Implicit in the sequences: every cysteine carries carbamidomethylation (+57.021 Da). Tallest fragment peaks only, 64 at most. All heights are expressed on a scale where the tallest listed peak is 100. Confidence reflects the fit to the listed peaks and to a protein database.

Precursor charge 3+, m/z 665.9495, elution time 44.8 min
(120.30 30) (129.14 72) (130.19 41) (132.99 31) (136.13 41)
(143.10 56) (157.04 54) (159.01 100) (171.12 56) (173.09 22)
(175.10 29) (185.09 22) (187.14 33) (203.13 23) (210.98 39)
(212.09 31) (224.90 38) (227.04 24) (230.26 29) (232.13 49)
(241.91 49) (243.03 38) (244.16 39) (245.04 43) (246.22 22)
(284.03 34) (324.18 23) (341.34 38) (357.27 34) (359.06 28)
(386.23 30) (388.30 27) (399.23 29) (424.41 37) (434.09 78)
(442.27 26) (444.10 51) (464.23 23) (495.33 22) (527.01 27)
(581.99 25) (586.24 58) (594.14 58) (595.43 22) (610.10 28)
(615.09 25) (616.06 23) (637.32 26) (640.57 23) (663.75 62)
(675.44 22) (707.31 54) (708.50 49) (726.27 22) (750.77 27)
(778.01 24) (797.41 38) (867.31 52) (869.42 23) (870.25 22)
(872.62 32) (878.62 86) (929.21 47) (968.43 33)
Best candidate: AVWSPEPCTTCLCSDGR
Reliability: 99%
Modified residues: only the fixed ones
Molecular formula: C81H126N24O29S3
Share of listed intensity explained: 34%
Bonds covered: 13 of 16
Protein: Extracellular matrix protein 2 (ECM2, O94769)
Protein's organism: Homo sapiens
Precursor neutral mass: 1994.827 Da
Order not fixed by the main ion series: A1-V2, P5-E6, S14-D15
Fragment assignments: 143.10 (a2); 157.04 (y1-H2O); 159.01 (immonium W); 171.12 (b2); 175.10 (y1); 232.13 (y2); 357.27 (b3); 434.09 (y4); 444.10 (b4); 464.23 (b8++); 594.14 (y5); 615.09 (y10++); 663.75 (y11++); 707.31 (y6); 867.31 (y7); 968.43 (y8)

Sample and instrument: The sample originates from Homo sapiens. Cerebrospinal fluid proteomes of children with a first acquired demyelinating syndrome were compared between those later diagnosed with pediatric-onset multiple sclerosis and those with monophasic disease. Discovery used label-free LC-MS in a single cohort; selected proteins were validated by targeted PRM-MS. The sample: material: cerebrospinal fluid; time: first demyelinating attack. Proteins were proteolysed with trypsin. Measurements were performed with Orbitrap Fusion as the instrument. Fragments were measured at unit resolution, so match them within 0.5 m/z.